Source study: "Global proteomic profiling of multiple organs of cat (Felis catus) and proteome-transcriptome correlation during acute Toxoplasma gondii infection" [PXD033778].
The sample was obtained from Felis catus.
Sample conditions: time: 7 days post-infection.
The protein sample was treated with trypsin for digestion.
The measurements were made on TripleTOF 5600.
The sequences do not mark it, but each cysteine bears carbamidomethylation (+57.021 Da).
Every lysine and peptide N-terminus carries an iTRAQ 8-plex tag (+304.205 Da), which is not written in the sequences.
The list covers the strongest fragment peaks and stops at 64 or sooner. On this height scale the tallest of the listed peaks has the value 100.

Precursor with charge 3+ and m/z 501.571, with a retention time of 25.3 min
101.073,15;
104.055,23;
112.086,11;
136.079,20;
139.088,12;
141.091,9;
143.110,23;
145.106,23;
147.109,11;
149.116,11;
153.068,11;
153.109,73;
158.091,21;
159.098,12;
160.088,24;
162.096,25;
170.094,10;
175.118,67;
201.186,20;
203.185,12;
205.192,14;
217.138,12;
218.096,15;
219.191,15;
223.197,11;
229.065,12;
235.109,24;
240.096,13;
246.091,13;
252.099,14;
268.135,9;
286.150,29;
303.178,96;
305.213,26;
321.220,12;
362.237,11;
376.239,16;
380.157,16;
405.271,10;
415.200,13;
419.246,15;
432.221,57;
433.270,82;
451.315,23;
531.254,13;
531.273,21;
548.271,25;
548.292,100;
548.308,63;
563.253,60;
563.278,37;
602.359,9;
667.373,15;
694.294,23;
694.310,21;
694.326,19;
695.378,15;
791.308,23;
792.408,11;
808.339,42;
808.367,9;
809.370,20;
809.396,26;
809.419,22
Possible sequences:
1. QDFNMMEQR (99%)
Mods: only the fixed ones
Calculated mass: 1501.6960 Da
Explained intensity: 50%
Cleavages seen: 8 of 8
Source protein: Class II aldolase/adducin N-terminal domain-containing protein (ADD3, A0ABI7W459)
Position in protein: 47-55
Organism: Felis catus
Residues whose order the peaks leave open: none
Peaks accounted for:
548.292,b2
303.178,y2
433.270,b1
175.118,y1
563.253,y4
432.221,y3
808.339,y6
286.150,y2-NH3
305.213,whole tag
791.308,y6-NH3
104.055,imm(M)
694.294,y5
809.419,b4
158.091,y1-NH3
531.273,b2-NH3
695.378,b3
667.373,a3
218.096,int NM-CO
415.200,y3-NH3
246.091,int NM
112.086,imm(R-NH3)
405.271,a1